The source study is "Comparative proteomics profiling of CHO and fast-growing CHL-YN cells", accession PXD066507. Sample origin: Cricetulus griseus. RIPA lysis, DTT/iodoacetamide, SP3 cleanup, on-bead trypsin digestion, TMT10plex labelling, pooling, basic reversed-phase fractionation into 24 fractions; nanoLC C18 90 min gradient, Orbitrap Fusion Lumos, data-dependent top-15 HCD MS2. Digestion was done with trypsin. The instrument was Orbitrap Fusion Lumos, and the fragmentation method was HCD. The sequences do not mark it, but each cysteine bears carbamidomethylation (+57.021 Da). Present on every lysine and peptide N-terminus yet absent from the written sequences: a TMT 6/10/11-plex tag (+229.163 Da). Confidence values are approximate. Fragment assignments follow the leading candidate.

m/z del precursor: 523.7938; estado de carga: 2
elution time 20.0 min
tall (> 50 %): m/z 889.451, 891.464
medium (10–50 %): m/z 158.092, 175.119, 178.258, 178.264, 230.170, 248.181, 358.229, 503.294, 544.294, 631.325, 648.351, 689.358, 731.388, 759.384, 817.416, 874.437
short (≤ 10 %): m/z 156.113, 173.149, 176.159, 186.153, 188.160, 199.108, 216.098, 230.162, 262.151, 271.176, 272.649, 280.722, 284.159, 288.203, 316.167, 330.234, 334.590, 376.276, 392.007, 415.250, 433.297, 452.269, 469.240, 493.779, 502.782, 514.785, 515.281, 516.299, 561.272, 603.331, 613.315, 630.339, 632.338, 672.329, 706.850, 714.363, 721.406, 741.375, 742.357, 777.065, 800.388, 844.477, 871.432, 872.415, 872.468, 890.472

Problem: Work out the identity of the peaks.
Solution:
- 175.119: y1
- 288.203: y2
- 503.294: y4
- 632.338: y5
- 689.358: y6
- 358.229: b1
- 415.250: b2
- 544.294: b3
- 631.325: b4
- 759.384: b5
- 872.468: b6
- 158.092: y1-17
- 271.176: y2-17
- 672.329: y6-17
- 613.315: b4-18
- 741.375: b5-18
- 742.357: b5-17
- 330.234: a1
- 516.299: a3
- 603.331: a4
- 731.388: a5
- 844.477: a6
- 514.785: precursor-18^2+
- 515.281: precursor-17^2+
- 230.170: cleaved tag

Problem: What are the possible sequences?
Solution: QGESQLR (prob. 98%)

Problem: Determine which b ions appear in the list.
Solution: b1, b2, b3, b4, b5 and b6.

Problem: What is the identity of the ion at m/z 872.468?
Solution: That's b6 at m/z 872.468, in other words the first 6 residues (QGESQL), charge 1+.